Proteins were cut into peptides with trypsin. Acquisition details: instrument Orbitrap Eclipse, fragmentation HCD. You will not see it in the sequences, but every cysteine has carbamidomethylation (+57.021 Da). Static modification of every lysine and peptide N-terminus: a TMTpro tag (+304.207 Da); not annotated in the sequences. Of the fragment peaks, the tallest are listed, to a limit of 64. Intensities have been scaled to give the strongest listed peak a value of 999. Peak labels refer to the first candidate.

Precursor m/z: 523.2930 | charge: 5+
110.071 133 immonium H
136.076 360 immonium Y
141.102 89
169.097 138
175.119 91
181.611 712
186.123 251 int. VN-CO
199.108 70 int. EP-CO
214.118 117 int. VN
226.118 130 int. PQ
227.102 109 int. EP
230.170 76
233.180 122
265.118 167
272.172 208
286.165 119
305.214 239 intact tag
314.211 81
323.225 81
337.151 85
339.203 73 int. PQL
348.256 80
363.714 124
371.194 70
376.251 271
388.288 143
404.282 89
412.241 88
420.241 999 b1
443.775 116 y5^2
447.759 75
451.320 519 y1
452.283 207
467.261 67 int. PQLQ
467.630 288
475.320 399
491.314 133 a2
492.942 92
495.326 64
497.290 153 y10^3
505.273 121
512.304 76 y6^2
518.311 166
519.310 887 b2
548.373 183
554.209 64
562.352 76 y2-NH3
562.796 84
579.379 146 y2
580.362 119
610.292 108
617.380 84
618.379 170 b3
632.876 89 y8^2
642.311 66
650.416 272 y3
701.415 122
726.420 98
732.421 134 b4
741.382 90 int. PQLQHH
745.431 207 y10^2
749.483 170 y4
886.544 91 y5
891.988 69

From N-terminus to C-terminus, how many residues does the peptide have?
17 amino acid residues.

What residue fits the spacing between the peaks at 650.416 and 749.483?
Gap of 99.067 observed, consistent with residue mass 99.068 for valine (V).

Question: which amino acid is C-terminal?
Lysine, symbol K.

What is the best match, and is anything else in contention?
1. DVVNVYEPQLQHHVAQK: 0.99

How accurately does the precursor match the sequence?
The m/z calculates to 523.2946, so the error is -3.1 ppm.

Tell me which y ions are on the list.
y1, y2, y3, y4, y5, y6, y8 and y10.

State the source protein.
UDP-N-acetylhexosamine pyrophosphorylase (UAP1, Q16222), residues 340 to 356.

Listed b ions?
b1, b2, b3 and b4.